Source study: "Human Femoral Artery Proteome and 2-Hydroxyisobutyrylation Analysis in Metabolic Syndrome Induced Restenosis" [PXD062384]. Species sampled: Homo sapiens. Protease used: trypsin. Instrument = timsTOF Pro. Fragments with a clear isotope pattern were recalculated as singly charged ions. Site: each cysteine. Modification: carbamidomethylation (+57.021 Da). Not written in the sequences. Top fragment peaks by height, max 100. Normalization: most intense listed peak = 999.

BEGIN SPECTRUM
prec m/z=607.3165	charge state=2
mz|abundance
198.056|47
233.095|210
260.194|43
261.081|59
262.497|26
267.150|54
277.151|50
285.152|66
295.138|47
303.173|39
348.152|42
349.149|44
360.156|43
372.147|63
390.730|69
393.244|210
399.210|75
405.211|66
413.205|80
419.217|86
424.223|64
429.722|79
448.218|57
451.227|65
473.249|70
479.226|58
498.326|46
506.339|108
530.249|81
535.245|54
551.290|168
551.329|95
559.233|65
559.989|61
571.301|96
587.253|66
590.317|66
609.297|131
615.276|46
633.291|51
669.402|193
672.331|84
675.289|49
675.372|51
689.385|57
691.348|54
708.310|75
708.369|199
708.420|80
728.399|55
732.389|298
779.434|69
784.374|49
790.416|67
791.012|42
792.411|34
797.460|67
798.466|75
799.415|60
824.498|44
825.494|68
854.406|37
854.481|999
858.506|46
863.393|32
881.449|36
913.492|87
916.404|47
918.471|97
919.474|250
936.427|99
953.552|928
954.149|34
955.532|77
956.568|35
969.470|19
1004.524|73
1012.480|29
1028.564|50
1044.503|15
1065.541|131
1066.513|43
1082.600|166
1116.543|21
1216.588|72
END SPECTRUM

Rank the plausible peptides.
MEVGQYIFVK
ID confidence: very high

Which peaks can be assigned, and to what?
233.095 a2, 360.156 b3, 424.223 internal YIF, 506.339 y4, 669.402 y5, 708.310 b6, 797.460 y6, 854.481 y7, 953.552 y8, 1082.600 y9

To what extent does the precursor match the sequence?
Theory gives m/z 607.3179; the error is then -2.3 ppm.

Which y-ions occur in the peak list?
y4, y5, y6, y7, y8 and y9.